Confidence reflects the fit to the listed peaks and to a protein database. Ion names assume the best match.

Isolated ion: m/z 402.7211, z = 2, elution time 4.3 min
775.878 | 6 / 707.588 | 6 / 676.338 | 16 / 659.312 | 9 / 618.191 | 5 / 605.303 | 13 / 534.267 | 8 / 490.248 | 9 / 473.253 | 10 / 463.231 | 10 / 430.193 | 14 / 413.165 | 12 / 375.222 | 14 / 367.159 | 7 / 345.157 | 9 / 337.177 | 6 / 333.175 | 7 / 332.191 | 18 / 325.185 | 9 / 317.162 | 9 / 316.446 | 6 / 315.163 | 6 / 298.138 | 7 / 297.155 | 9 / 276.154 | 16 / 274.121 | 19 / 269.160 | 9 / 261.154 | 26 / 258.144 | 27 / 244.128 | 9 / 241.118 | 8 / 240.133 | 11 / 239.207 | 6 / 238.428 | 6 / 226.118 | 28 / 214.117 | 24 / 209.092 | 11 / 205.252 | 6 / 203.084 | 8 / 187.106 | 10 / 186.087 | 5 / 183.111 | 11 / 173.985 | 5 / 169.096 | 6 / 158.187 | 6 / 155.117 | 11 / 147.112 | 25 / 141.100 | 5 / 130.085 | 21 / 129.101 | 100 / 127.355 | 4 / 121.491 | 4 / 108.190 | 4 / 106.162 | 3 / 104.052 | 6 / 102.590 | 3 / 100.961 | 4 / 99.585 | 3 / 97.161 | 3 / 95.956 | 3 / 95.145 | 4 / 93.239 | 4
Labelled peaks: {"imm. M": 104.052, "y1-H2O+": 129.101, "y1-NH3+": 130.085, "y1+": 147.112, "b2-NH3+": 183.111, "int(AAA)": 214.117, "y2-NH3+": 244.128, "y2+": 261.154, "int(AAM)": 274.121, "y3-NH3+": 315.163, "b4-NH3+": 325.185, "y3+": 332.191, "int(AAAM)": 345.157, "y4+": 463.231, "b5+": 473.253, "y5+": 534.267, "y6+": 605.303, "y7-NH3+": 659.312, "y7+": 676.338}
Ranked matches:
1) KAAAMANK | 99%
Formula: C33H61N11O10S; Error: -5.8 ppm; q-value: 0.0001; Neutral mass: 803.428 Da; Residues whose order the peaks leave open: none

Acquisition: Digestion enzyme: trypsin. Instrument: Orbitrap Fusion Lumos; fragmentation: HCD.